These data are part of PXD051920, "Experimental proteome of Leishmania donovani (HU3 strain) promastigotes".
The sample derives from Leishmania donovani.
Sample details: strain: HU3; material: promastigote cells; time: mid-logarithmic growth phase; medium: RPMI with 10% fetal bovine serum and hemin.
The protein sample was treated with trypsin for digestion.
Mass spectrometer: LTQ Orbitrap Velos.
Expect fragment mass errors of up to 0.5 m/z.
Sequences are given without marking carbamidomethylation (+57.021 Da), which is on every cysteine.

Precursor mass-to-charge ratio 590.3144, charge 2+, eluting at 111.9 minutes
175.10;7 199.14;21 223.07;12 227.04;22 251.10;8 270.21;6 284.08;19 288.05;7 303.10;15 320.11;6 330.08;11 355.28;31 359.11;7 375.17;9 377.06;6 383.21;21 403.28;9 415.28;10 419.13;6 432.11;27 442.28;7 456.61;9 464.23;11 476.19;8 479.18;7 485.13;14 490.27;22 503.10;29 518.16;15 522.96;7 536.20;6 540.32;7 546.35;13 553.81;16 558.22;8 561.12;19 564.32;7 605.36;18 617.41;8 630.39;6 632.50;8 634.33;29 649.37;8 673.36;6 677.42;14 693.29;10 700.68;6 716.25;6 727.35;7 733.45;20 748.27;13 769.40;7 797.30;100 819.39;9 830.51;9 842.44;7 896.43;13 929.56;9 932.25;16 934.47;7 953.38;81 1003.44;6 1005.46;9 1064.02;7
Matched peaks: 175.10 [y1+], 199.14 [a2+], 227.04 [b2+], 284.08 [b3+], 303.10 [y3+], 355.28 [a4+], 383.21 [b4+], 432.11 [y4+], 485.13 [y5-H2O+], 503.10 [y5+], 546.35 [b5+], 634.33 [y6+], 677.42 [b6+], 748.27 [b7+], 797.30 [y7+], 896.43 [y8+], 953.38 [y9+], 1005.46 [b10+]
Ranking:
#1 ILGVYMAEAGR	very high
Mods: none
Molecular formula: C52H86N14O15S
Intensity explained: 53%
Bonds covered: 8 of 10
Neutral mass: 1178.614 Da